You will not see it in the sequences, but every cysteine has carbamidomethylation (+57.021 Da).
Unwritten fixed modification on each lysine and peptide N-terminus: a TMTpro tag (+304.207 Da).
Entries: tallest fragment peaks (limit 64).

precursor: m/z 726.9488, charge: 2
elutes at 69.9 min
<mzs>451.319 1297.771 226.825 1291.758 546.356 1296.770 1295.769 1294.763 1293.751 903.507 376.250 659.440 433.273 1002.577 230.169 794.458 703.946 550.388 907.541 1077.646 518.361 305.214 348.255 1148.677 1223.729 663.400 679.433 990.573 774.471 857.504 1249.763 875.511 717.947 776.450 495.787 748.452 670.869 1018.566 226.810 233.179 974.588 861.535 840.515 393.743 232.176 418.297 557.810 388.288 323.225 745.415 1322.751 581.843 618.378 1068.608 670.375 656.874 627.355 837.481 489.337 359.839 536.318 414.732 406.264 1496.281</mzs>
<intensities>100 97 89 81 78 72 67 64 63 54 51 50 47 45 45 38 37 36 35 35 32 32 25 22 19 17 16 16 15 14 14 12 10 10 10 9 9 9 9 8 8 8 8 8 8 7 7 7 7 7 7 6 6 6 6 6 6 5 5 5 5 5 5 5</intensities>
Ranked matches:
  AGILS[+27.9949]EVK | 90%
Chemical formula: C53[13C]14H115N11[15N]4O19; Theoretical neutral mass: 1451.8845 Da; Cleavages seen: 7 of 7; Source protein: Small ribosomal subunit protein bS21 (rpsU, Q6MR60); Location: 26-33; Residues the ladder does not order: none
Fragment annotation: whole tag 305.214, a1 348.255, b1 376.250, b2 433.273, y1 451.319, a3 518.361, b3 546.356, y2 550.388, b4 659.440, y3 679.433, precursor-H2O++ 717.947, b5 774.471, y4-H2O 776.450, y4 794.458, a6 875.511, b6 903.507, y5 907.541, a7 974.588, b7 1002.577, y7 1077.646

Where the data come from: Enzyme used for proteolysis: trypsin. The instrument used was Orbitrap Fusion Lumos.